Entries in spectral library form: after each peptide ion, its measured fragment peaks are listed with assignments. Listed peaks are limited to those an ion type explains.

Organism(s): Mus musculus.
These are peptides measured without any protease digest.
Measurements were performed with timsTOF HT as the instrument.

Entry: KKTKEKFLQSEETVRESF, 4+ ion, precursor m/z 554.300
> (445.780,150) (b7²⁺)
> (449.927,106) (b11³⁺)
> (502.323,89) (b8²⁺)
> (538.262,536) (y4)
> (549.798,143) (parent-H2O⁴⁺)
> (557.833,145) (b9-NH3²⁺)
> (566.349,273) (b9²⁺)
> (609.863,367) (b10²⁺)
> (611.676,159) (b15³⁺)
> (637.329,523) (y5)
> (665.875,201) (b11-NH3²⁺)
> (674.387,590) (b11²⁺)
> (683.701,228) (b17³⁺)
> (738.381,999) (y6)
> (738.912,204) (b12²⁺)
> (780.415,120) (b13-H2O²⁺)
> (849.409,208) (y7-H2O)
> (867.419,533) (y7)
> (996.462,96) (y8)
Reliability: 99%